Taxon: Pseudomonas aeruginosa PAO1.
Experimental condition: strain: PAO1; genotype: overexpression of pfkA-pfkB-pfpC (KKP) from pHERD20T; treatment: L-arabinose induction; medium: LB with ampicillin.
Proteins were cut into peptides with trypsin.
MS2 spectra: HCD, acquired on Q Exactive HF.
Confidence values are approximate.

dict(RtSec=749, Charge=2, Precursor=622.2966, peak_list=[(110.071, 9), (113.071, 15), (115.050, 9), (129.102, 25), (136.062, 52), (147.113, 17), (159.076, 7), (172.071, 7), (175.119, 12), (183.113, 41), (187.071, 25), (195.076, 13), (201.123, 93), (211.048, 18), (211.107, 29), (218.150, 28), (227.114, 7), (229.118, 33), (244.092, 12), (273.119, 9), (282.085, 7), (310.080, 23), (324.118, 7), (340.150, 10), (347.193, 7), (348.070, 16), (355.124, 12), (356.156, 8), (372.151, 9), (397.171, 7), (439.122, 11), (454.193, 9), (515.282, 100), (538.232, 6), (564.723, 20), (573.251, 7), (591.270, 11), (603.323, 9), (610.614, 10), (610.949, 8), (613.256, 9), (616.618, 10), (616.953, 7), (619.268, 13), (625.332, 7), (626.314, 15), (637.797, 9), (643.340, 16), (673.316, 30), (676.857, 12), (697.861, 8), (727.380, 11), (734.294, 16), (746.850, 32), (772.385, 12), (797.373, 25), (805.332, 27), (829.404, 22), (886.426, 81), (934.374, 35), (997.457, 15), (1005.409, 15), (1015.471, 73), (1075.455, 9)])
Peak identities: 147.113 is y1 +K, 218.150 is y2 +A, 347.193 is y3 +E, 515.282 is y5 +PA, 643.340 is y6 +Q, 772.385 is y7 +E, 829.404 is y8 +G, 886.426 is y9 +G, 1015.471 is y10 +E, 229.118 is b2 +EV, 129.102 is y1-H2O, 625.332 is y6-H2O, 626.314 is y6-NH3, 997.457 is y10-H2O, 211.107 is b2-H2O, 340.150 is b3-H2O, 397.171 is b4-H2O, 454.193 is b5-H2O, 201.123 is a2, 115.050 is internal-GG, 159.076 is internal-EG-CO, 187.071 is internal-EG, 244.092 is internal-EGG, 372.151 is internal-GGEQ
Peptide matches:
1. EVEGGEQPAEAK [confident, 99%]
PTMs: none | Formula: C51H82N14O22 | Mass error: +4.7 ppm | Intensity explained: 52% | From protein: Dihydrolipoyllysine-residue acetyltransferase component of pyruvate dehydrogenase complex (aceF, Q59638) | Precursor neutral mass: 1242.579 Da | Termini: one end was not made by the enzyme